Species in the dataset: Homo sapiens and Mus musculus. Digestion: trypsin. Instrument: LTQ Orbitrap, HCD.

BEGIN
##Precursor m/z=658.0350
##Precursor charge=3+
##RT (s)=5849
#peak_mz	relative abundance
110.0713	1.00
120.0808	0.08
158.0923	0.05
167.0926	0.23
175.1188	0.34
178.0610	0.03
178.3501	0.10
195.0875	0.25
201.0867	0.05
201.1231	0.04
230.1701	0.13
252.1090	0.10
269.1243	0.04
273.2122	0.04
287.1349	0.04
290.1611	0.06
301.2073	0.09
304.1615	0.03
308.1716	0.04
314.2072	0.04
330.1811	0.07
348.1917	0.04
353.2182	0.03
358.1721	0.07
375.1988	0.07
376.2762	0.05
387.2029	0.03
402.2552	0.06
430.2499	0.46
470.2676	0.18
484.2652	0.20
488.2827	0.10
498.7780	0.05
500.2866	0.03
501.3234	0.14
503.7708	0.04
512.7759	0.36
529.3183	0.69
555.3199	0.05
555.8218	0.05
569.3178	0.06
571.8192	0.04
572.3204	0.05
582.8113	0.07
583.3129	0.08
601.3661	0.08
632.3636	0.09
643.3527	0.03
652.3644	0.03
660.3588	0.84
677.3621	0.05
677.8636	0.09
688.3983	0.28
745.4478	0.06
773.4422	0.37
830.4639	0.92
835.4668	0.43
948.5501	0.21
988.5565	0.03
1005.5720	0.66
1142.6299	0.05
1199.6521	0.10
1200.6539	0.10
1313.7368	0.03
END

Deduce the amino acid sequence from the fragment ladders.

The precursor sits at m/z 658.0350 with charge 3+, so the neutral mass is 1971.083 Da.

y ladder, read from the C-terminal end, beginning with water plus a proton (19.018):
y1 175.1188: +156.1010 = R
y2 304.1615: +129.0427 = E
y3 375.1988: +71.0373 = A
y4 488.2827: +113.0839 = L/I
y5 601.3661: +113.0834 = L/I
y6 688.3983: +87.0322 = S
y7 835.4668: +147.0685 = F
y8 948.5501: +113.0833 = L/I
y9 1005.5720: +57.0219 = G
y10 1142.6299: +137.0579 = H
y11 1199.6521: +57.0222 = G
Gap between the last y ion and the whole peptide (MH+): 772.44 = a gap of unknown composition

Series: b; read from: N-terminus; start: a proton (1.007):
b1 301.2073: +300.2000 = A with the terminal +229.16
b2 430.2499: +129.0426 = E
b3 529.3183: +99.0684 = V
b4 660.3588: +131.0405 = M
b5 773.4422: +113.0834 = L/I
b6 830.4639: +57.0217 = G

Matched peptide: (+229.16)-AEVMLGHGLFSLLAER. Calculated mass: 1971.081 Da. The ladders do not distinguish L from I.

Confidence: confident, 99%
Matched peaks:
110.0713: Imm-H
120.0808: Imm-F
158.0923: y1-17
167.0926: int(GH-28)
175.1188: y1
195.0875: int(GH)
201.0867: int(AE)
201.1231: int(SL)
230.1701: tag ion
252.1090: int(GHG)
273.2122: a1
287.1349: y2-17
301.2073: b1
304.1615: y2
308.1716: int(LGH)
314.2072: int(SLL)
330.1811: int(LFS-18)
348.1917: int(LFS)
358.1721: y3-17
375.1988: y3
402.2552: a2
430.2499: b2
470.2676: y4-18
484.2652: b7^2
488.2827: y4
501.3234: a3
503.7708: b8-18^2
512.7759: b8^2
529.3183: b3
569.3178: b9^2
571.8192: y10^2
572.3204: y10^2+i
601.3661: y5
632.3636: a4
652.3644: parent-17^3
660.3588: b4
677.3621: b11-18^2
688.3983: y6
745.4478: a5
773.4422: b5
830.4639: b6
835.4668: y7
948.5501: y8
1005.5720: y9
1142.6299: y10
1199.6521: y11
1200.6539: y11+i